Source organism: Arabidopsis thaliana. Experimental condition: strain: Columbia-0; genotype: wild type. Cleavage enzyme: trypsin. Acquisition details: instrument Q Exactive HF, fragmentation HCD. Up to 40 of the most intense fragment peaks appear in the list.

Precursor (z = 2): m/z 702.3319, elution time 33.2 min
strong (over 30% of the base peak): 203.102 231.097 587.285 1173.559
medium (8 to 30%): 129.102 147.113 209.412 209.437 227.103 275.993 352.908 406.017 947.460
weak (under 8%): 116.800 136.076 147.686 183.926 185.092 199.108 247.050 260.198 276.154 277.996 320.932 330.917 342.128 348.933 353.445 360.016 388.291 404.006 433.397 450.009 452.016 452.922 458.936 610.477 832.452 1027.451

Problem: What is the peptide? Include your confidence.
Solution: TEPEDDEAEKLK (0.99)

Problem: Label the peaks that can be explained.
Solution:
  587.285 y10(2+)
  203.102 a2
  231.097 b2
  1173.559 y10
  129.102 y1-18
  227.103 internal-EP
  947.460 y8
  147.113 y1
  199.108 internal-EP-28
  388.291 y3
  342.128 internal-PED
  260.198 y2
  832.452 y7

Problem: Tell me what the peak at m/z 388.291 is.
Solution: The identity of the m/z 388.291 peak is y3: the last 3 residues (KLK), charge 1+.

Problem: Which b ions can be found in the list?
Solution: b2.

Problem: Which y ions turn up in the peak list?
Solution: y1, y2, y3, y7, y8 and y10.